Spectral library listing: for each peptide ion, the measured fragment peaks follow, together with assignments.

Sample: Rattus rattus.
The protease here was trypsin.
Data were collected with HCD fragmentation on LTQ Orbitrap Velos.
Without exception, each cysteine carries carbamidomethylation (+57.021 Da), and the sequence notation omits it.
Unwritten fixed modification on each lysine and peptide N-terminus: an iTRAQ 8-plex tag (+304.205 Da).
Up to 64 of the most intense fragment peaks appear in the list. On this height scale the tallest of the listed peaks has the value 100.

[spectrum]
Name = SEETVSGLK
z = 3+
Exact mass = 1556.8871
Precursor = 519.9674
m/z | abundance [%] | annotation
----- | ----- | -----
102.055 | 17 | imm. E
129.102 | 7 | 
130.086 | 5 | 
139.087 | 7 | 
141.094 | 14 | 
143.101 | 14 | 
143.117 | 15 | 
145.061 | 4 | internal SG
145.106 | 15 | 
147.109 | 15 | 
149.116 | 7 | 
153.108 | 6 | 
155.118 | 4 | 
159.104 | 6 | 
161.111 | 5 | 
163.111 | 7 | 
167.082 | 4 | 
173.128 | 11 | 
175.119 | 10 | 
187.126 | 4 | 
188.110 | 4 | 
195.076 | 8 | 
201.184 | 45 | 
203.183 | 34 | 
205.190 | 17 | 
213.087 | 11 | 
215.121 | 6 | 
217.081 | 4 | 
219.194 | 33 | 
221.194 | 18 | 
223.201 | 11 | 
233.131 | 5 | 
241.082 | 6 | 
262.150 | 8 | 
282.702 | 4 | y2 2+
304.161 | 9 | 
305.209 | 16 | cleaved tag
353.187 | 4 | 
358.180 | 4 | 
362.231 | 4 | 
367.186 | 5 | 
374.230 | 27 | 
376.191 | 4 | 
392.241 | 30 | b1
402.724 | 5 | 
444.921 | 5 | 
445.120 | 11 | 
445.257 | 6 | 
451.315 | 100 | y1
493.289 | 14 | a2
503.272 | 12 | b2-H2O
564.399 | 13 | y2
621.419 | 16 | y3
622.332 | 19 | a3
632.318 | 4 | b3-H2O
650.326 | 83 | b3
707.346 | 14 | 
708.451 | 25 | y4
723.377 | 12 | a4
733.362 | 71 | b4-H2O
751.373 | 39 | b4
832.435 | 4 | b5-H2O
850.444 | 5 | b5
994.499 | 5 | b7
How sure: 99%